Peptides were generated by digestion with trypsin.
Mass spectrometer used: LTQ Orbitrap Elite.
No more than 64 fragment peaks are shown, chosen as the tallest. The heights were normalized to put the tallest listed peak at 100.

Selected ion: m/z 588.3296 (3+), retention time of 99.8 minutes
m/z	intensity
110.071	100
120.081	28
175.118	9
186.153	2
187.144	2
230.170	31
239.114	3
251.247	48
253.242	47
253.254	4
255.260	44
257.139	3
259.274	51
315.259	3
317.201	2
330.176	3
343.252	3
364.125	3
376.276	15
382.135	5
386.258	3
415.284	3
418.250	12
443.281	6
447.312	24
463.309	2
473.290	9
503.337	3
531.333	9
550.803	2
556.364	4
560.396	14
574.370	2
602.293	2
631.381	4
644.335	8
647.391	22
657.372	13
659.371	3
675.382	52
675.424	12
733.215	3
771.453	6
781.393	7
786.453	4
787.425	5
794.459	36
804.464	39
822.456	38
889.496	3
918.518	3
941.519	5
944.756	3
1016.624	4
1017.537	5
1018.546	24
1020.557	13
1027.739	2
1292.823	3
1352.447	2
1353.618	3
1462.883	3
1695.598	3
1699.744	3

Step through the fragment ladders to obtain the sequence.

Precursor m/z = 588.3296, charge = 3+, neutral mass = 1761.967 Da.

The y series goes from the C-terminus, and its starting value is water plus a proton (19.018):
y1 376.276: +357.258 = K(+229.16)
y2 447.312: +71.036 = A
y3 560.396: +113.084 = L/I
y4 675.424: +115.028 = D
y5 804.464: +129.040 = E
y6 941.519: +137.055 = H
Beyond the last y ion, up to the whole peptide (MH+): 821.46 = residues left unassigned

b-ion series, N-terminus onward, starting at 1.007 (a proton):
b1 317.201: +316.194 = S with the terminal +229.16
b2 418.250: +101.049 = T
b3 531.333: +113.083 = L/I
b5 675.382: +144.049 = possibly G + S (order not shown)
b6 822.456: +147.074 = F

Reading, N- to C-terminus: [TMT6plex]-STL<144.049>FHEDLAK[TMT6plex] (unresolved stretches are given as masses). Read L as L or I.

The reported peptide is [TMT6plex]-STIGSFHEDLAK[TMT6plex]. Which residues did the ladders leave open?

144.049 Da is GS, whose residues add up to 144.053.
Peptide mass: 1761.967 Da (calculated).

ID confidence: 99%
Peak identities:
110.07 → Imm-H
675.38 → b5
804.46 → y5
822.46 → b6
794.46 → a6
230.17 → tag ion
120.08 → Imm-F
447.31 → y2
647.39 → a5
376.28 → y1
560.40 → y3
657.37 → b5-H2O
418.25 → b2
675.42 → y4
531.33 → b3
382.14 → internal HED
941.52 → y6
786.45 → y5-H2O
503.34 → a3
364.13 → internal HED-H2O
317.20 → b1
602.29 → b9²⁺